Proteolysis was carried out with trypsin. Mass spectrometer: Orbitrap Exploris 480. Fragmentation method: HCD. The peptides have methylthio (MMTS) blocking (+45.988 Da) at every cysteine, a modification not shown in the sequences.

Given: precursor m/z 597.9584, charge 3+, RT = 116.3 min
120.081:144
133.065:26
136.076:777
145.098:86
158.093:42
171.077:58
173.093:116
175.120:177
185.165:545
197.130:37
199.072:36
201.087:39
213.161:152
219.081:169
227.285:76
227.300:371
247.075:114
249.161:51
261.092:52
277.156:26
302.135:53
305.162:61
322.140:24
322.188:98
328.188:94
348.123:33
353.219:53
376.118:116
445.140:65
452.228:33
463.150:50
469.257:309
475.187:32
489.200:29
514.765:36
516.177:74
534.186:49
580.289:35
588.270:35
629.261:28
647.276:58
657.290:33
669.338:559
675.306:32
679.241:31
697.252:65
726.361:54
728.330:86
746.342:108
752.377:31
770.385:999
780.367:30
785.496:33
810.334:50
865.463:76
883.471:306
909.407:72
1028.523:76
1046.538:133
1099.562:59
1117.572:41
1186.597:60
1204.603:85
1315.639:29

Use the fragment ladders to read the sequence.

The precursor, m/z 597.9584 with charge state 3+, has neutral mass 1790.853 Da.

The y-ion series, read from the C-terminus, with a start of 19.018 (water plus a proton):
y1 175.120: +156.102 = R
y2 322.188: +147.068 = F
y3 469.257: +147.069 = F
y5 669.338: +200.081 = a gap that fits A + E (order open)
y6 770.385: +101.047 = T
y7 883.471: +113.086 = L/I
y8 1046.538: +163.067 = Y
y9 1117.572: +71.034 = A
y10 1204.603: +87.031 = S
Remainder from the last y ion to MH+: 587.26 = a stretch of undetermined residues

b ladder from the N-terminus, baseline proton = 1.007:
b2 213.161: +212.154 = a gap that fits L/I + V (order open)
b3 328.188: +115.027 = D
b5 588.270: +260.082 = a gap that fits E + M (order open)
b6 675.306: +87.036 = S
b7 746.342: +71.036 = A
b8 909.407: +163.065 = Y

Combined: (212.154 Da)D(260.082 Da)SAYLT(200.081 Da)FFR. These steps give only the mass of each gap. L = Leu or Ile.

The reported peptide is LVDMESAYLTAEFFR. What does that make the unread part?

LV accounts for the 212.154 gap (calc. 212.152).
ME accounts for the 260.082 gap (calc. 260.083).
AE accounts for the 200.081 gap (calc. 200.080).
The whole peptide comes to 1790.855 Da, against 1790.853 measured.

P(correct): 99%
Matched peaks:
ion	m/z
F immonium	120.081
Y immonium	136.076
internal-TA-CO	145.098
y_1-NH3	158.093
internal-TA	173.093
y_1	175.120
a_2	185.165
internal-AE	201.087
b_2	213.161
internal-DM-CO	219.081
internal-DM	247.075
internal-YL-CO	249.161
internal-ME	261.092
internal-YL	277.156
internal-TAE	302.135
y_2-NH3	305.162
internal-SAY	322.140
y_2	322.188
b_3	328.188
internal-MES	348.123
internal-DME	376.118
y_3-NH3	452.228
internal-DMES	463.150
y_3	469.257
internal-VDME	475.187
y_8-H2O++	514.765
y_4-H2O	580.289
b_5	588.270
b_6-H2O	657.290
y_5	669.338
b_6	675.306
b_7-H2O	728.330
b_7	746.342
y_6-H2O	752.377
y_6	770.385
y_7-H2O	865.463
y_7	883.471
b_8	909.407
y_8-H2O	1028.523
y_8	1046.538
y_9-H2O	1099.562
y_9	1117.572
y_10-H2O	1186.597
y_10	1204.603
y_11-H2O	1315.639